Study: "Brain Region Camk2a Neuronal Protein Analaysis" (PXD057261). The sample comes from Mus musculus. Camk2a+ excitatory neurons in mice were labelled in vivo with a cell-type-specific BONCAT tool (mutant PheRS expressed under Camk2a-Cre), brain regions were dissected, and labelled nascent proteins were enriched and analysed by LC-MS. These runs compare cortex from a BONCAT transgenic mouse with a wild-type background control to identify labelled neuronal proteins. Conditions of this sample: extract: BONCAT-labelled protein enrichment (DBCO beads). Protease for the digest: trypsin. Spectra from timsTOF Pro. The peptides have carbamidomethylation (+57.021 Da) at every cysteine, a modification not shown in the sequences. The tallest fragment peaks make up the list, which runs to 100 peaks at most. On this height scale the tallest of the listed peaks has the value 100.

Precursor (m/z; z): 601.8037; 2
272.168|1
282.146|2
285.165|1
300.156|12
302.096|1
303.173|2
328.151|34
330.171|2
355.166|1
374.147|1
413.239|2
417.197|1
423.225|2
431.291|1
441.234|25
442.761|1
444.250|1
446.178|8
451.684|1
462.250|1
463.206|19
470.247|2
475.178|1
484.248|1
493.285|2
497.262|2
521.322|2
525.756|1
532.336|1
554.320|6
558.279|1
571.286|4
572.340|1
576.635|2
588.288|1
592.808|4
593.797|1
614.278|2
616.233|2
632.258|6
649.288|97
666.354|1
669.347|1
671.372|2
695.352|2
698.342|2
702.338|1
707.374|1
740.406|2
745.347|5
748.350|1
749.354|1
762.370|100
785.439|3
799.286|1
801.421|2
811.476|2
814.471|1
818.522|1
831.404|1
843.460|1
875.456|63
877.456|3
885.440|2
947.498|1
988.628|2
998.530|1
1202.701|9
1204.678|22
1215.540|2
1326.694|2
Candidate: (+27.99)-EGLLLWCQR
P(correct): 85%
Molecular formula: C53H83N15O15S
Theoretical neutral mass: 1201.5914 Da
Precursor mass error: +1.2 ppm
Backbone bonds with an ion: 5 of 8
Matched peaks:
303.173,y2
463.206,y3
649.288,y4
762.370,y5
875.456,y6
328.151,b3
441.234,b4
554.320,b5
740.406,b6
285.165,y2-H2O
446.178,y3-NH3
632.258,y4-NH3
745.347,y5-NH3
423.225,b4-H2O
300.156,a3
413.239,a4
475.178,internal-WCQ